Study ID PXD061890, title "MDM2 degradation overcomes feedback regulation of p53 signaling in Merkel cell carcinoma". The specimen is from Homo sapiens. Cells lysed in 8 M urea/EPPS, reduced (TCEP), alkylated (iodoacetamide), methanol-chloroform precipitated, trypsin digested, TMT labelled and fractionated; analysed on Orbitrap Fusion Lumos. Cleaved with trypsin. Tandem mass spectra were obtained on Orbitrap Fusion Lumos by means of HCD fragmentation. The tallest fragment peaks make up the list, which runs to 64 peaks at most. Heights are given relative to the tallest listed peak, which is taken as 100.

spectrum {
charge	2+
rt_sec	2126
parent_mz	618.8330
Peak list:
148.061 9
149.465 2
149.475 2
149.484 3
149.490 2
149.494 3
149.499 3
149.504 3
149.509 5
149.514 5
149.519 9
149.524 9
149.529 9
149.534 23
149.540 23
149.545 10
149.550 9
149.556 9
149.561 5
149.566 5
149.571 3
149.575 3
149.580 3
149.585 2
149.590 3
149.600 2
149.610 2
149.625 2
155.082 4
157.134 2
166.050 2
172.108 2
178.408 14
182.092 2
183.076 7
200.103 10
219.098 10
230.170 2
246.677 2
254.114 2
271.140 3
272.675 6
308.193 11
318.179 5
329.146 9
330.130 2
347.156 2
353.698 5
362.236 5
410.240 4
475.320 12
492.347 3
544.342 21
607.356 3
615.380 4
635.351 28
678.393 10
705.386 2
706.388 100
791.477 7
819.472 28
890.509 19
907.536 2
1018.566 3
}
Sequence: [+304.2071]-GLC[+57.0215]AIAQAE - 99%
Chemical formula: C46[13C]7H90N12[15N]2O17S
Calculated monoisotopic mass: 1235.6505 Da
Explained intensity: 51%
Backbone bonds with an ion: 8 of 8
Protein: Small ribosomal subunit protein uS3 (RPS3, P23396)
Species: Homo sapiens
Measured neutral mass: 1235.651 Da
Cleavage: one end was not made by the enzyme
Order not shown by the fragments: none
Assignments: 148.061 = y1, 172.108 = internal-AQ-CO, 200.103 = internal-AQ, 219.098 = y2, 271.140 = internal-AQA, 329.146 = y3-H2O, 330.130 = y3-NH3, 347.156 = y3, 362.236 = b1, 475.320 = b2, 607.356 = a3, 635.351 = b3, 678.393 = a4, 706.388 = b4, 791.477 = a5, 819.472 = b5, 890.509 = b6, 1018.566 = b7